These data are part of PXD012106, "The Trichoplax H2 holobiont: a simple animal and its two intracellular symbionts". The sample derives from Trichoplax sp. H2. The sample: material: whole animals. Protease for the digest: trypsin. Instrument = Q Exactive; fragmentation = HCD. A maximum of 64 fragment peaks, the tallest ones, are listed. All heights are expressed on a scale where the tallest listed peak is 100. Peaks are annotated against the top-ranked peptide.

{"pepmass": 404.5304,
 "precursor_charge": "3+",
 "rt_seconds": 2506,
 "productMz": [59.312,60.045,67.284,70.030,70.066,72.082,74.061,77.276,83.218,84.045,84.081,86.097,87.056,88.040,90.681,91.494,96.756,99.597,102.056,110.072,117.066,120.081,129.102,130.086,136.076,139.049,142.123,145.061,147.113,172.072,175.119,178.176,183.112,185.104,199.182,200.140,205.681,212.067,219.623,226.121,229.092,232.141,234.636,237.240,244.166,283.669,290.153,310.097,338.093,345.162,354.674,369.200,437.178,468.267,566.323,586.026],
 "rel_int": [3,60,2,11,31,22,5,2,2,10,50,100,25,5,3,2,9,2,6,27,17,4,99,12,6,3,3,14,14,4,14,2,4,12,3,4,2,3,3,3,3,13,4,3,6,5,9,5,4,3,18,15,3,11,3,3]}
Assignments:
y1 175.119
y2 232.141
y3 369.200
y3^2+ 185.104
y4 468.267
y4^2+ 234.636
b2 145.061
y5-H2O^2+ 290.153
y6-H2O^2+ 354.674
a1 60.045
a2 117.066
int. GN 172.072
int. NN 229.092
imm(V) 72.082
imm(E-H2O) 84.045
imm(L/I) 86.097
imm(N) 87.056
imm(E) 102.056
imm(H) 110.072
Call: SGNNLEEVHGR
Confidence: high, 98%
Modified residues: none | Formula: C48H78N18O19 | Monoisotopic mass: 1210.5691 Da | Share of listed intensity explained: 54% | Bond coverage: 5 of 10 | Measured neutral mass: 1210.569 Da | Residues the ladder does not order: S1-G2, N3-E7